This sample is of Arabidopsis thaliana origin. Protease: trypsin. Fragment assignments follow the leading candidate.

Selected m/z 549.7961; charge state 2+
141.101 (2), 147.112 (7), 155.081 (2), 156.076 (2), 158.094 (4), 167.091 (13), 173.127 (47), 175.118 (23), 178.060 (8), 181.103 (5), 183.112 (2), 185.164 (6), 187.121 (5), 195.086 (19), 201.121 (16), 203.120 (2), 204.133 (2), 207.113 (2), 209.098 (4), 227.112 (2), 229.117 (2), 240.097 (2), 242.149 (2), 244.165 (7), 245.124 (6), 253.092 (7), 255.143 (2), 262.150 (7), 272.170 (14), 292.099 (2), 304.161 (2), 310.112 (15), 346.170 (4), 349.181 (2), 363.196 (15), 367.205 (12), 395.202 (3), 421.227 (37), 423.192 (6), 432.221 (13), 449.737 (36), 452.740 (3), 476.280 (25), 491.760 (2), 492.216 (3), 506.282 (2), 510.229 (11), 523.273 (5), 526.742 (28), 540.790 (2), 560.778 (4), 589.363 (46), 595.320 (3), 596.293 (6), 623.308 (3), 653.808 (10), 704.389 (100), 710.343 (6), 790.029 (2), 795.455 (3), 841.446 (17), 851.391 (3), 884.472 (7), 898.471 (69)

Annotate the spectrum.
158.094: y1-NH3
167.091: int GH-CO
173.127: a2
175.118: y1
183.112: b2-H2O
195.086: int GH
201.121: b2
229.117: int DL
245.124: y2-NH3
253.092: int HD
262.150: y2
310.112: int GHD
346.170: y3-NH3
363.196: y3
367.205: a4
395.202: b4
421.227: y7^2+
423.192: int LGHD
449.737: y8^2+
476.280: y4
492.216: b5-H2O
506.282: y9^2+
510.229: b5
540.790: p-H2O^2+
589.363: y5
595.320: a6
623.308: b6
704.389: y6
841.446: y7
898.471: y8

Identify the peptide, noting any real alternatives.
SLGHDLLTSR
ID confidence: 99%
Other contenders: none in contention